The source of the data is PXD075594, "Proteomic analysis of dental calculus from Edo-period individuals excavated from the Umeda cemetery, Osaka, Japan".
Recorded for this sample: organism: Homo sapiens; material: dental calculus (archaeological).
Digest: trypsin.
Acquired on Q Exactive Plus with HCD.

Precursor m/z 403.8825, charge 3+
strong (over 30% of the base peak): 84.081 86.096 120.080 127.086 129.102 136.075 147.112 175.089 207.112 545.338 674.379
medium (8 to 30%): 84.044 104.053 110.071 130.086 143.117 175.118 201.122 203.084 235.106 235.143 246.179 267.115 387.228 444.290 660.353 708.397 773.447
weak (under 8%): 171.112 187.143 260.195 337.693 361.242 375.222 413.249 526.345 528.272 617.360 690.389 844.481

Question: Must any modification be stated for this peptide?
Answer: Yes - deamidation on N11.

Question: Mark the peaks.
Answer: [(147.112, "y1 +K"), (375.222, "y3 +LN(+0.98)"), (617.360, "y6 +GGK"), (674.379, "y7 +G"), (337.693, "y7^2+"), (773.447, "y8 +V"), (387.228, "y8^2+"), (844.481, "y9 +A"), (203.084, "b2 +AM"), (129.102, "y1-H2O"), (130.086, "y1-NH3"), (175.089, "a2"), (143.117, "int AV-CO"), (171.112, "int AV"), (207.112, "int YA-CO"), (235.106, "int YA"), (84.081, "K-NH3 immonium"), (86.096, "L/I immonium"), (104.053, "M immonium"), (136.075, "Y immonium")]

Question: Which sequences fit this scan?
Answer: AMYAVGGGKLN(+0.98)K (0.98)